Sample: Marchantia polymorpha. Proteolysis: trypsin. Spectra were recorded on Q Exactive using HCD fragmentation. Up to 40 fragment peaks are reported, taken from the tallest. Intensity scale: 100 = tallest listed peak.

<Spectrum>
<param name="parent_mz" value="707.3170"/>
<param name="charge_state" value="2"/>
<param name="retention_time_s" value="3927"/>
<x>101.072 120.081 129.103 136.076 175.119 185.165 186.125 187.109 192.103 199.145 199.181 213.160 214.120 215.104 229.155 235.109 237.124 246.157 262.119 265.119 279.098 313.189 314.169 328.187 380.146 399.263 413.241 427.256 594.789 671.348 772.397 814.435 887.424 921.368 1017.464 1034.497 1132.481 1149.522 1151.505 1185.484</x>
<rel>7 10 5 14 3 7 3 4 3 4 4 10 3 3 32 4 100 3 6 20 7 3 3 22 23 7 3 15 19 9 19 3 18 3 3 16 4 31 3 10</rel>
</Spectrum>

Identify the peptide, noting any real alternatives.
TYDFDTGRDNPL (confidence 0.99)

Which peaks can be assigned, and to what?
{"immonium F": 120.081, "immonium Y": 136.076, "y_2": 229.155, "a_2": 237.124, "b_2": 265.119, "int YD": 279.098, "b_3": 380.146, "y_6": 671.348, "y_7": 772.397, "y_8": 887.424, "y_9-17": 1017.464, "y_9": 1034.497, "y_10": 1149.522, "b_10": 1185.484}

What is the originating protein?
Coatomer subunit alpha (AXG93_3671s1210, A0A176WJ72), residues 342 to 353; it is shared, with other genes numbering 1.

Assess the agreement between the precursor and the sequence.
The computed m/z is 707.3177; the error is therefore -1.0 ppm.